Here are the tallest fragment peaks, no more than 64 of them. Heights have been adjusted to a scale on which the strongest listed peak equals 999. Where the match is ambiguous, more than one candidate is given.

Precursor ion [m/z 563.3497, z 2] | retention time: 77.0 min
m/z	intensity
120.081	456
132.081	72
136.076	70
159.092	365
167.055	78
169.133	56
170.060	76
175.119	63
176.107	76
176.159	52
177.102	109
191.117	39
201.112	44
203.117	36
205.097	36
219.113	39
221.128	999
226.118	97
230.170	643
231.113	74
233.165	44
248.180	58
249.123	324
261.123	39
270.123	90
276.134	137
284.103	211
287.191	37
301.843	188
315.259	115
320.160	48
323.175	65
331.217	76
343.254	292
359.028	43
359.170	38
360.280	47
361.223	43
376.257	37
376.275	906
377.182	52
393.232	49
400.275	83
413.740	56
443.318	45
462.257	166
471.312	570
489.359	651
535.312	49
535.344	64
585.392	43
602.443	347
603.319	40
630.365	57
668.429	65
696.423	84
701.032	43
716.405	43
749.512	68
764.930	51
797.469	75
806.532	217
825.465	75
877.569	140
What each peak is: {"221.128": "a2+", "376.275": "y1+", "489.359": "y2+", "230.170": "cleaved tag", "120.081": "immonium F", "602.443": "y3+", "249.123": "b2+", "806.532": "y5+", "877.569": "y6+", "276.134": "internal FAG", "177.102": "internal GF-CO", "231.113": "b2-H2O+", "749.512": "y4+", "377.182": "b4+", "320.160": "b3+", "219.113": "internal FA", "191.117": "internal FA-CO", "359.170": "b4-H2O+", "205.097": "internal GF"}
Candidate: TFAGFLLK[TMT6plex] - secure
Modified residues: a TMT 6/10/11-plex tag on K8; Precursor mass error: +4.6 ppm; Intensity explained: 56%; Backbone bonds with an ion: 6 of 7; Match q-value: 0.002; Source protein: Hemocyanin type 1 (A0A7R6RYX0); Stretches of unproven order: T1-F2

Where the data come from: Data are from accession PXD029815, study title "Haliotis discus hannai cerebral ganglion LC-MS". The sample analysed here came from Haliotis discus hannai. Conditions of this sample: run type: fraction series; material: cerebral ganglion; time of day: 00:00 (group D) and 12:00 (group L) mixed in TMT set. The sample was digested using trypsin. The instrument in this experiment was LTQ FT; ions were fragmented by HCD.